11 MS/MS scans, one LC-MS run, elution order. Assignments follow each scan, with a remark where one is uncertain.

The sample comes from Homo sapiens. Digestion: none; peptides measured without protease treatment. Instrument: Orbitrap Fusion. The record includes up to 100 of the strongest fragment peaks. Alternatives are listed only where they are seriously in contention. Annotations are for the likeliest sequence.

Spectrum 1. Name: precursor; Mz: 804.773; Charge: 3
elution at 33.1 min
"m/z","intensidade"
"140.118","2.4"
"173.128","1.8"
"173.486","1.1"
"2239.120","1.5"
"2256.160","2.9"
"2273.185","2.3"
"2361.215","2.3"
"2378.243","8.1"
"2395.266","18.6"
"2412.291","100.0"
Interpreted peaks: no ion series assigned
Rank 1: unknown
Neutral mass: 2411.297 Da

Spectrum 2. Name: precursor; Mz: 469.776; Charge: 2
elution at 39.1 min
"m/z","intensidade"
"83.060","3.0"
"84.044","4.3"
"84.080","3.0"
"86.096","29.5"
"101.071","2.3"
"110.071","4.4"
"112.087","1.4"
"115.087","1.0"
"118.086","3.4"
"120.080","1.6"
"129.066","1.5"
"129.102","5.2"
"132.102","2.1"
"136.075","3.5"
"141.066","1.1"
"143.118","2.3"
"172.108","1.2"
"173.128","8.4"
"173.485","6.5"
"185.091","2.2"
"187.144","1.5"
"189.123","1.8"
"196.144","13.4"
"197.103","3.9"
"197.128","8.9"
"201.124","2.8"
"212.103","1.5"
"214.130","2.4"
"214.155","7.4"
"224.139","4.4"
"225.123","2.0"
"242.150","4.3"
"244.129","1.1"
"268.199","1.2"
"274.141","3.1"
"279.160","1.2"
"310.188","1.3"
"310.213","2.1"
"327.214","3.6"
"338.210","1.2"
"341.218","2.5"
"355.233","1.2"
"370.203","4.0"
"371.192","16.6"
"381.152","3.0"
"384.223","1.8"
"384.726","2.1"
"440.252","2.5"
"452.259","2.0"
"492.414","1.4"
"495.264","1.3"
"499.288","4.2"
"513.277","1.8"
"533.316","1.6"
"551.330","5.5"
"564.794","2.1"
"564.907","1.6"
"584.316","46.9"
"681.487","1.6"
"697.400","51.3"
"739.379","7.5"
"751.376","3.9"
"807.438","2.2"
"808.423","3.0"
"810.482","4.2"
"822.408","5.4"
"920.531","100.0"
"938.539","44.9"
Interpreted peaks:
- 274.14: y3 +PSA
- 371.19: y4 +P
- 584.32: y6 +GR
- 697.40: y7 +I
- 810.48: y8 +L
- 242.15: b2 +QL
- 355.23: b3 +I
- 224.14: b2-H2O
- 225.12: b2-NH3
- 338.21: b3-NH3
- 551.33: b5-NH3
- 101.07: a1
- 214.16: a2
- 938.54: precursor
- 327.21: internal IGR
- 84.04: immonium Q-NH3
- 86.10: immonium L/I
- 112.09: immonium R-NH3
Rank 1: QLIGRPPSA
Match confidence: 99%
Runners-up: none
Bonds covered: 5 of 8 | Taxon: Homo sapiens | Neutral mass: 937.537 Da

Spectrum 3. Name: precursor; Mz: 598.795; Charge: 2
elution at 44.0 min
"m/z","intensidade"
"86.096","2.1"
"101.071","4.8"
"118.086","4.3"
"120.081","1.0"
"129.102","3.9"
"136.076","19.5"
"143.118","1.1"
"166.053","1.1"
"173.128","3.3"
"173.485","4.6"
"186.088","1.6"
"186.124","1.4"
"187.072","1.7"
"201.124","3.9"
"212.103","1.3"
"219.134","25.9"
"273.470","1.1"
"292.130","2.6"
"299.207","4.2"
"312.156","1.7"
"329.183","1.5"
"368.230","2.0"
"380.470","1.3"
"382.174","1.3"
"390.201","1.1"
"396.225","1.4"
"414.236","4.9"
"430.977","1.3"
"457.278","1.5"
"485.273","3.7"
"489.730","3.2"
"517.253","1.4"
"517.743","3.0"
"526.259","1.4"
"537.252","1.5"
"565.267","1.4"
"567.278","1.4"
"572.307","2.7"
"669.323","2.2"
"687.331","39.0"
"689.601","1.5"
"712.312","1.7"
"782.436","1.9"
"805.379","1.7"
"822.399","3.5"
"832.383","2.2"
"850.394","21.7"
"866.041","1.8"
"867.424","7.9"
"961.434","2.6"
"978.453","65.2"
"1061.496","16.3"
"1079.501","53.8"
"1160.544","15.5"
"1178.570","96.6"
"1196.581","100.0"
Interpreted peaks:
- 118.09: y1 +V
- 219.13: y2 +T
- 712.31: y6
- 186.12: b2 +KG
- 299.21: b3 +I
- 414.24: b4 +D
- 485.27: b5 +A
- 572.31: b6 +S
- 687.33: b7 +D
- 850.39: b8 +Y
- 978.45: b9 +Q
- 489.73: b9++
- 1079.50: b10 +T
- 201.12: y2-H2O
- 329.18: y3-H2O
- 396.23: b4-H2O
- 669.32: b7-H2O
- 832.38: b8-H2O
- 961.43: b9-NH3
- 1061.50: b10-H2O
- 457.28: a5
- 822.40: a8
- 1196.58: precursor
- 187.07: internal DA
- 292.13: internal YQ
- 86.10: immonium L/I
- 101.07: immonium Q
- 136.08: immonium Y
Rank 1: KGIDASDYQTV
Match confidence: 99%
Runners-up: none
Bonds covered: 9 of 10 | Taxon: Homo sapiens | Neutral mass: 1195.575 Da

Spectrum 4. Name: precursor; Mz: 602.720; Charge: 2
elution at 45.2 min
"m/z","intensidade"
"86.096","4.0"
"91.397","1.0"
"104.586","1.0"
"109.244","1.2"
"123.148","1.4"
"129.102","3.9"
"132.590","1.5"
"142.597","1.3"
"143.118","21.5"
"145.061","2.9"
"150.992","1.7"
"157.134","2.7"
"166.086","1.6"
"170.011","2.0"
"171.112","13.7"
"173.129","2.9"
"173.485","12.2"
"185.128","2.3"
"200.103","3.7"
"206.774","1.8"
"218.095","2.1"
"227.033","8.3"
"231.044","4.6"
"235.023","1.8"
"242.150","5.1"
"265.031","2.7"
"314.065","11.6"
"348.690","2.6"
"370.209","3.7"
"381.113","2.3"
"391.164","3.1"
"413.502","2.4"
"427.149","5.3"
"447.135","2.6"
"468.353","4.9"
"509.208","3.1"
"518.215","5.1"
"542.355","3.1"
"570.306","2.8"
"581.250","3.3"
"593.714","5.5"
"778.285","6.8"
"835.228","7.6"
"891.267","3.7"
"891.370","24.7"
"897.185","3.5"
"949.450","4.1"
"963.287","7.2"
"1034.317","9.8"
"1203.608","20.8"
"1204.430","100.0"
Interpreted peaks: no ion series assigned
Rank 1: none found
Neutral mass: 1203.425 Da

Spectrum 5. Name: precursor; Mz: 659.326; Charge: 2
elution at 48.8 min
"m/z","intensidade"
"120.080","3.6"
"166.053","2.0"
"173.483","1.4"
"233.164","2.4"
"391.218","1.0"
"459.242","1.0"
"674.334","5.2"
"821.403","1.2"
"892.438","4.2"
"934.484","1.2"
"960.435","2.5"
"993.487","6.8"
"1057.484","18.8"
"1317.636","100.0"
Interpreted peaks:
- 166.05: y1 +M(+15.99)
- 960.44: y8
- 1057.48: y9 +P
- 934.48: b8
- 993.49: y9-CH4SO
- 459.24: b8-NH3++
- 233.16: a2
- 1317.64: precursor
- 391.22: internal PHR
- 674.33: internal PHRAPD
- 120.08: immonium F
Rank 1: FLPHRAPDFAM(+15.99)
Match confidence: 90%
Runners-up: none
Bonds covered: 4 of 10 | Taxon: Homo sapiens | Neutral mass: 1316.637 Da

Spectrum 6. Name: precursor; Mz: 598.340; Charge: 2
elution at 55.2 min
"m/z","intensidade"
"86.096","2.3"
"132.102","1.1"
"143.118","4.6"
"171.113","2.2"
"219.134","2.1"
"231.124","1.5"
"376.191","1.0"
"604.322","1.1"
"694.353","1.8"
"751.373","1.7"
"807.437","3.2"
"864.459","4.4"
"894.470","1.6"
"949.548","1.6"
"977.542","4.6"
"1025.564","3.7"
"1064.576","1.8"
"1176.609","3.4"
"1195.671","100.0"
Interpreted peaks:
- 132.10: y1 +L
- 219.13: y2 +S
- 1025.56: y9
- 171.11: b2 +AV
- 751.37: b7
- 376.19: b7++
- 864.46: b8 +L
- 977.54: b9 +L
- 1064.58: b10 +S
- 604.32: b6-H2O
- 143.12: a2
- 949.55: a9
- 1195.67: precursor
- 86.10: immonium L/I
Rank 1: AVADKHELLSL
Match confidence: 98%
Runners-up: none
Bonds covered: 5 of 10 | Taxon: Homo sapiens | Neutral mass: 1194.665 Da

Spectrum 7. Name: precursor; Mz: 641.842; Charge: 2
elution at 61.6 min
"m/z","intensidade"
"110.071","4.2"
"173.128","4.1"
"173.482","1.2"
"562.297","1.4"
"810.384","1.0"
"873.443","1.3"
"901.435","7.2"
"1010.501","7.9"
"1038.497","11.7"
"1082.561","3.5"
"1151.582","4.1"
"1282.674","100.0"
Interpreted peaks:
- 1082.56: y9
- 901.44: b8
- 1038.50: b9 +H
- 1151.58: b10 +L
- 173.13: a2
- 873.44: a8
- 1010.50: a9
- 1282.67: precursor
- 110.07: immonium H
Rank 1: SLSDDRLNHLL
Match confidence: 90%
Runners-up: none
Bonds covered: 4 of 10 | Taxon: Homo sapiens | Neutral mass: 1281.669 Da

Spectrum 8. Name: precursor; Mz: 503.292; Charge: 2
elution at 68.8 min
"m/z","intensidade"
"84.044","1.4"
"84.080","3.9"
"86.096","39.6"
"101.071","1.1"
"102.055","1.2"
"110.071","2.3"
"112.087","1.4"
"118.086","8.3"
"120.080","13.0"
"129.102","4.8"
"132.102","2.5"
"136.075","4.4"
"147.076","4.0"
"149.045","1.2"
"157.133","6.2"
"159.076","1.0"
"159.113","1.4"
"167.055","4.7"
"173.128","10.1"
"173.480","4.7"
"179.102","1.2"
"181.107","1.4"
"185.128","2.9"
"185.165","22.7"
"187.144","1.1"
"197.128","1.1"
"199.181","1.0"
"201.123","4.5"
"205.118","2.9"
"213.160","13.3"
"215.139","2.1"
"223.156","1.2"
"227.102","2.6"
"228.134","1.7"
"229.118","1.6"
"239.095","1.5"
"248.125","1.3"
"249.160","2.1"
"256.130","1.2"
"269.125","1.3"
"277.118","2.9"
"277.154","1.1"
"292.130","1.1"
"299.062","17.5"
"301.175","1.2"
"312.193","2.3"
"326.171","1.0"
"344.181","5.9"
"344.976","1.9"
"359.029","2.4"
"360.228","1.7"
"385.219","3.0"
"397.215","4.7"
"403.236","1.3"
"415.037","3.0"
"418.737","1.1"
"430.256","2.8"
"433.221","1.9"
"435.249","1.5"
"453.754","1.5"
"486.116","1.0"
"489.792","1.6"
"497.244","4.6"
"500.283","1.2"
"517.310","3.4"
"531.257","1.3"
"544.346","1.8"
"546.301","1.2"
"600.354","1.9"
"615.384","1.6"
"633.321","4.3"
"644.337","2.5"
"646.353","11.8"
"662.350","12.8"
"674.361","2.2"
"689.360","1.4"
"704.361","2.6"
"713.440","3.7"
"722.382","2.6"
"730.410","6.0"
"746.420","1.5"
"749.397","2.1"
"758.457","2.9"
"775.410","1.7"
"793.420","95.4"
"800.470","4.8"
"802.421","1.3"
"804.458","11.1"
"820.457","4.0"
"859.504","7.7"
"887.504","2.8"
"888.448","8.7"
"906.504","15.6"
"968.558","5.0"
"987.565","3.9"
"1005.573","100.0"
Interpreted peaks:
- 147.08: y2 +GA
- 248.13: y3 +T
- 517.31: y5 +RL
- 646.35: y6 +E
- 793.42: y7 +F
- 397.22: y7++
- 906.50: y8 +L
- 453.75: y8++
- 213.16: b2 +VL
- 360.23: b3 +F
- 758.46: b6 +ERL
- 859.50: b7 +T
- 430.26: b7++
- 500.28: y5-NH3
- 775.41: y7-H2O
- 185.17: a2
- 1005.57: precursor
- 159.08: internal TG
- 187.14: internal LT-CO
- 197.13: internal LT-H2O
- 215.14: internal LT
- 277.12: internal FE
- 433.22: internal FER
- 546.30: internal LFER
- 84.04: immonium E-H2O
- 86.10: immonium L/I
- 102.06: immonium E
- 112.09: immonium R-NH3
- 120.08: immonium F
Rank 1: VLFERLTGA
Match confidence: 95%
Runners-up: none
Bonds covered: 6 of 8 | Taxon: Homo sapiens | Neutral mass: 1004.569 Da

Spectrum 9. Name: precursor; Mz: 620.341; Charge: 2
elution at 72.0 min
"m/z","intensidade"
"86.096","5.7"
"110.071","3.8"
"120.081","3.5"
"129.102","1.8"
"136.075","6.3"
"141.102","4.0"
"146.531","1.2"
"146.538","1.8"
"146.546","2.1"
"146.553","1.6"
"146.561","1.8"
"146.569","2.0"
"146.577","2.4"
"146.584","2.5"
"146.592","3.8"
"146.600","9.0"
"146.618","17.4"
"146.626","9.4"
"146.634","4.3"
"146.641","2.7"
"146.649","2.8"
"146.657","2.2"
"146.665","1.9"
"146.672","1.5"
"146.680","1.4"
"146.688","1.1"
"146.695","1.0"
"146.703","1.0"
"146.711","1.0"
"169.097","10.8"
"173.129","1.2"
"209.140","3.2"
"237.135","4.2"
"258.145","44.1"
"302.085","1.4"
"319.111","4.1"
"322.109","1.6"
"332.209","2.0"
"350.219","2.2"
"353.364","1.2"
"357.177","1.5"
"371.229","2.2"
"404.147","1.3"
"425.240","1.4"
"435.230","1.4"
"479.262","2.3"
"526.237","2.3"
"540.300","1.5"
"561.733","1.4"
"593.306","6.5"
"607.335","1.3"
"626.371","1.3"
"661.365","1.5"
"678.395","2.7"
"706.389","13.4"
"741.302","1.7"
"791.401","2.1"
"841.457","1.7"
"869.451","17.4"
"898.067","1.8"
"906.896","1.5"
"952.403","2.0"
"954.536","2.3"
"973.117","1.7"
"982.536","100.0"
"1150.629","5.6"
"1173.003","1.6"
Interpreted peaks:
- 258.15: y3 +PAA
- 371.23: y4 +L
- 237.14: b2 +HV
- 350.22: b3 +I
- 479.26: b4 +E
- 593.31: b5 +N
- 706.39: b6 +I
- 869.45: b7 +Y
- 435.23: b7++
- 982.54: b8 +L
- 540.30: b9++ +P
- 1150.63: b10 +A
- 332.21: b3-H2O
- 209.14: a2
- 678.40: a6
- 841.46: a7
- 954.54: a8
- 141.10: internal PA-CO
- 169.10: internal PA
- 357.18: internal IEN
- 86.10: immonium L/I
- 110.07: immonium H
- 136.08: immonium Y
Rank 1: HVIENIYLPAA
Match confidence: 99%
Runners-up: none
Bonds covered: 9 of 10 | Taxon: Homo sapiens | Neutral mass: 1238.667 Da

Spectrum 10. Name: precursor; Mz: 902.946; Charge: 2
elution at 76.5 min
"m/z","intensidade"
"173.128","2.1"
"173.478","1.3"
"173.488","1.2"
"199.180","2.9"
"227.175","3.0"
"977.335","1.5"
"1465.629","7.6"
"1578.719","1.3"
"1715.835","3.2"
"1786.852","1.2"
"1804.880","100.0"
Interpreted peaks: no ion series assigned
Rank 1: none found
Neutral mass: 1803.877 Da

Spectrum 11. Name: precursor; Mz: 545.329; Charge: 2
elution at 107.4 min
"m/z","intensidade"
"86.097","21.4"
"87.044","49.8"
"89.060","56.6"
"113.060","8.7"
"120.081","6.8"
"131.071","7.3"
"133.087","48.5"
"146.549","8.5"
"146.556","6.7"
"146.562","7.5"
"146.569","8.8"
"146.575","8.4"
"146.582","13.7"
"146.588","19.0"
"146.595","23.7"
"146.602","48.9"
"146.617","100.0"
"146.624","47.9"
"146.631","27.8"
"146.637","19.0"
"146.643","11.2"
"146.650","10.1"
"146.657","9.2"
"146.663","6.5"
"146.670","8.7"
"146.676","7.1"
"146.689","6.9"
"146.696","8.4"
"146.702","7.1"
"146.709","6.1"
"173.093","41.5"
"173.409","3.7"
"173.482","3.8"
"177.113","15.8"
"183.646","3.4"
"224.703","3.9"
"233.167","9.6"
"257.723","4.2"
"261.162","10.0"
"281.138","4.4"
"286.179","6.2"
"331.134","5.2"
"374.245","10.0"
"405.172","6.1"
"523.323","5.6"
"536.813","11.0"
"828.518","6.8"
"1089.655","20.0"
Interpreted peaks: no ion series assigned
Rank 1: unknown
Neutral mass: 1088.643 Da